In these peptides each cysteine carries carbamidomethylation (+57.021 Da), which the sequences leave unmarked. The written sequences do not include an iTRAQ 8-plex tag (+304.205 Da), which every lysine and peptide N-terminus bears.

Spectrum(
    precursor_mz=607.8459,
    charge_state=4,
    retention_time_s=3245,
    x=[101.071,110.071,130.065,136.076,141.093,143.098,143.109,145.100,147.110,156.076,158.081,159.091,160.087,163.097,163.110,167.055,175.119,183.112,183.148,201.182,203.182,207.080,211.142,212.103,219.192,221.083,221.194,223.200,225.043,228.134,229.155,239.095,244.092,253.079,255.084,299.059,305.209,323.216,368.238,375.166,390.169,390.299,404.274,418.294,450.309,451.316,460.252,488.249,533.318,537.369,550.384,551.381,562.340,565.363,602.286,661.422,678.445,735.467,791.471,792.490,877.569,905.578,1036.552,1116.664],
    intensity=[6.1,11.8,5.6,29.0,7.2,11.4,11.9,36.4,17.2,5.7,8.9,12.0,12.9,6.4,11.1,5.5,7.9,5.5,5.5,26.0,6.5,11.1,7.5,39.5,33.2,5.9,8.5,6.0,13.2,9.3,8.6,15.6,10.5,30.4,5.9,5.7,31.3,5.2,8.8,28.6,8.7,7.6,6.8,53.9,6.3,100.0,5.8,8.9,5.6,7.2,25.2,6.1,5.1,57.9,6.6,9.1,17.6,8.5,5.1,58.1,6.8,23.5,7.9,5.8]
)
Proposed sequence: IFIGGLPNYLNEDQVK - 99%
PTMs: only the fixed ones; Formula: C98[13C]14H178N26[15N]2O31; Calculated mass: 2427.3623 Da; Error: -3.2 ppm; Explained intensity: 57%; Backbone bonds with an ion: 10 of 15; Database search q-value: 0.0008; From protein: Splicing factor U2AF subunit (C7M84_014787, A0A423SSI1); Protein positions: 280-295; Protein's organism: Penaeus vannamei; Residues the ladder does not order: P7-N8, Y9-L10, N11-Q14
Annotation: imm Q 101.071; imm Y 136.076; LP-CO internal 183.148; LP internal 211.142; PN internal 212.103; LN internal 228.134; NE internal 244.092; tag ion 305.209; PNY internal 375.166; a1 390.299; b1 418.294; y1 451.316; LPNY internal 488.249; a2 537.369; y2 550.384; b2 565.363; PNYLN internal 602.286; y3-NH3 661.422; b3 678.445; b4 735.467; b5 792.490; b6 905.578; y6 1036.552; b8 1116.664

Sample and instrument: Sample species: Penaeus vannamei. Sample conditions: material: hepatopancreas; treatment: white spot syndrome virus infection; time: 12 h post infection. Protein cleavage by trypsin. The spectra were recorded on Q Exactive HF.